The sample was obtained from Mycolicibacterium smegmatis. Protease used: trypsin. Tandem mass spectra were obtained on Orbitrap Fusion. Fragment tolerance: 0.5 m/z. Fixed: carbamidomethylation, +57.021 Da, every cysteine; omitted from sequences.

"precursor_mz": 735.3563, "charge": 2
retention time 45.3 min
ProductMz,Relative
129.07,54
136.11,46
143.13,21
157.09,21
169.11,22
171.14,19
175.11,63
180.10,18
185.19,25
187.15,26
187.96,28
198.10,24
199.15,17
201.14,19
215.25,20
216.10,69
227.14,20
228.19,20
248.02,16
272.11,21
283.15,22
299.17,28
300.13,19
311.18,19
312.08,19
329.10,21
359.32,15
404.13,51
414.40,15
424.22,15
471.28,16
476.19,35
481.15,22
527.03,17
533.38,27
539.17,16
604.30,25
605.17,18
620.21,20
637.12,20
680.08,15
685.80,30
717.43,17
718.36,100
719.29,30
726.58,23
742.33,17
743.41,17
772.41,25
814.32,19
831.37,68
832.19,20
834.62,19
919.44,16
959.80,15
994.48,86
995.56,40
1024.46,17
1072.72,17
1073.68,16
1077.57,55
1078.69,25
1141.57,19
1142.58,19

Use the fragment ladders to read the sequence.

In neutral form, the 2+ precursor at m/z 735.3563 has a mass of 1468.698 Da.

The y ions, taken from the C-terminus, build up from water plus a proton (19.018):
y1 175.11: +156.09 = R
y3 404.13: +229.02 = possibly D + N, or K/Q + T (order not shown)
y4 533.38: +129.25 = E
y5 604.30: +70.92 = A
y6 718.36: +114.06 = N
y7 831.37: +113.01 = L/I
y8 994.48: +163.11 = Y
y9 1141.57: +147.09 = perhaps F, or M(+15.99)
From the end of the y ladder to the whole peptide (MH+): 328.14 = a gap (residues unknown)

With a proton (1.007) as the starting point, the b ladder from the N-terminus reads:
b2 216.10: +215.09 = possibly K/Q + S, or N + T (order not shown)
b3 329.10: +113.00 = L/I
b4 476.19: +147.09 = perhaps F, or M(+15.99)

These singly charged ions give only part of the sequence: <gap 215.09>L<gap 147.09>YLNAE<gap 229.02>R. L = Leu or Ile.

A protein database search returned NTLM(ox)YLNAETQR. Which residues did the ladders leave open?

Gap 215.09 -> NT (215.091)
Gap 147.09 -> M(ox) (147.035)
Gap 229.02 -> TQ (229.106)
Peptide mass: 1468.698 Da (calculated).

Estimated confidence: secure
Fragment matches:
| m/z | ion |
|---|---|
| 175.11 | y1 |
| 404.13 | y3 |
| 533.38 | y4 |
| 604.30 | y5 |
| 718.36 | y6 |
| 831.37 | y7 |
| 994.48 | y8 |
| 1141.57 | y9 |
| 216.10 | b2 |
| 329.10 | b3 |
| 476.19 | b4 |
| 157.09 | y1-H2O |
| 198.10 | b2-H2O |
| 311.18 | b3-H2O |
| 919.44 | b8-H2O |
| 726.58 | prec-H2O++ |
| 136.11 | imm Y |
| 719.29 | y6 isotope |
| 832.19 | y7 isotope |
| 995.56 | y8 isotope |